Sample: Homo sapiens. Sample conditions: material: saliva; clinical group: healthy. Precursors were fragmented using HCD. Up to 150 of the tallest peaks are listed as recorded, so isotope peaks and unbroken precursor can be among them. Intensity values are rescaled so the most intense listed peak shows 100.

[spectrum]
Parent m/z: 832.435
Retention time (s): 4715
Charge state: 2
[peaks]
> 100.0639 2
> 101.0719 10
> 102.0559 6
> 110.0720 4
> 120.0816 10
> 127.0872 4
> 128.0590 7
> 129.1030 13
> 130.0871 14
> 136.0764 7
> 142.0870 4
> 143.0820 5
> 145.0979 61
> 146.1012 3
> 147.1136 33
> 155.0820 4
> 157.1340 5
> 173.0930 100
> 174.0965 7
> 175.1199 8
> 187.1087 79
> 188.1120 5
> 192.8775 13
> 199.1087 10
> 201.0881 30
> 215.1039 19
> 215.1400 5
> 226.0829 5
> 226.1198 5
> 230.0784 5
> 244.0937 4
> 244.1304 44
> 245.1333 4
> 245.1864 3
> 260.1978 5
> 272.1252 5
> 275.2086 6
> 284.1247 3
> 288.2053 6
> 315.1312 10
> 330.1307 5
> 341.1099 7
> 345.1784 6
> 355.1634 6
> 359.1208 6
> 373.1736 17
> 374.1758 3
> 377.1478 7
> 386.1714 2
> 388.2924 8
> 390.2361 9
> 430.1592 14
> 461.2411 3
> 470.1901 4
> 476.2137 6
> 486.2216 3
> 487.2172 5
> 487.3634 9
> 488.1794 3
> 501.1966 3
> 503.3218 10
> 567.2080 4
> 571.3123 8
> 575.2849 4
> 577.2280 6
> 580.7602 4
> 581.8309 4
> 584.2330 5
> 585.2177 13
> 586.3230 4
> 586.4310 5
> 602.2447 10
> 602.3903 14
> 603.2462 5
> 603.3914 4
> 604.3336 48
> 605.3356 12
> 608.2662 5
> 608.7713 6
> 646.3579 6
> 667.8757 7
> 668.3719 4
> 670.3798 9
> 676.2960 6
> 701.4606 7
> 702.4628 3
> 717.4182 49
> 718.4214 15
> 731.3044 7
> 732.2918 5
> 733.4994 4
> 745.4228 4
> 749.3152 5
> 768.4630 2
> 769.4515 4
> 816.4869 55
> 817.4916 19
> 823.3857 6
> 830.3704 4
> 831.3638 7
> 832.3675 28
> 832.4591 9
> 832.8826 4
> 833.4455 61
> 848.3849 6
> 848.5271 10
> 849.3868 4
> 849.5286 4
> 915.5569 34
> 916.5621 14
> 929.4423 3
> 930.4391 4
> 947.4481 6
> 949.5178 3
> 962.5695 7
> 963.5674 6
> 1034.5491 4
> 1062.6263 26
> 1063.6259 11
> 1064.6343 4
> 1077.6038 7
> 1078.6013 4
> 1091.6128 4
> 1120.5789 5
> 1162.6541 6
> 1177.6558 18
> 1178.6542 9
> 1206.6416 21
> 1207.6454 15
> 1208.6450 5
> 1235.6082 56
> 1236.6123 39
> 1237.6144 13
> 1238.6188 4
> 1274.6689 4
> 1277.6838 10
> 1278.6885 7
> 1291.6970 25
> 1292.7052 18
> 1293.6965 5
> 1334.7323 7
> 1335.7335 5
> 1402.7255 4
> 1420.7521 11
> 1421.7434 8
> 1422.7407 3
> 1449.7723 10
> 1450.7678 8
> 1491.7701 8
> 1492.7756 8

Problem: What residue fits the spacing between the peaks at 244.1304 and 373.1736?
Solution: A difference of 129.0432 is observed; it matches glutamate (E), residue mass 129.0426.

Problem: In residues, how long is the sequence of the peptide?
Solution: Residues: 15.

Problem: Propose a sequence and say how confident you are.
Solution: TAAENDFVVLKKDVD (near certain)

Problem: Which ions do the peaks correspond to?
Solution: imm(E) = 102.0559, imm(F) = 120.0816, int(AA) = 143.0820, a2 = 145.0979, a2 13C = 146.1012, b2-H2O = 155.0820, b2 = 173.0930, b2 13C = 174.0965, int(AE) = 201.0881, y2-H2O = 215.1039, int(EN-H2O) = 226.0829, b3-H2O = 226.1198, int(ND) = 230.0784, int(EN) = 244.0937, b3 = 244.1304, b3 13C = 245.1333, int(AAE) = 272.1252, int(AEN) = 315.1312, y3-H2O = 330.1307, int(END-H2O) = 341.1099, a4 = 345.1784, b4-H2O = 355.1634, int(END) = 359.1208, b4 = 373.1736, b4 13C = 374.1758, int(NDF) = 377.1478, int(AAEN) = 386.1714, int(AEND) = 430.1592, int(DFVV) = 461.2411, b5-NH3 = 470.1901, int(NDFV) = 476.2137, b5 = 487.2172, b6-H2O = 584.2330, b6-NH3 = 585.2177, y5-H2O = 586.3230, b6 = 602.2447, b6 13C = 603.2462, y5 = 604.3336, y5 13C = 605.3356, y11++ = 646.3579, y6 = 717.4182, y6 13C = 718.4214, b7-H2O = 731.3044, b7-NH3 = 732.2918, b7 = 749.3152, y7 = 816.4869, y7 13C = 817.4916, b8-H2O = 830.3704, b8 = 848.3849, b8 13C = 849.3868, y8 = 915.5569, y8 13C = 916.5621, b9-H2O = 929.4423, b9-H2O 13C = 930.4391, b9 = 947.4481, y9 = 1062.6263, y9 13C = 1063.6259, y9 13C2 = 1064.6343, y10 = 1177.6558, y10 13C = 1178.6542, y11-NH3 = 1274.6689, y11 = 1291.6970, y11 13C = 1292.7052, y12-H2O = 1402.7255, y12 = 1420.7521, y12 13C = 1421.7434, y12 13C2 = 1422.7407, y13 = 1491.7701, y13 13C = 1492.7756

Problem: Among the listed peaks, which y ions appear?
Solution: y5, y6, y7, y8, y9, y10, y11, y12 and y13.

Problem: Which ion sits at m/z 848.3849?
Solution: The peak at m/z 848.3849 comes from b8, that is, the first 8 residues (TAAENDFV), charge 1+.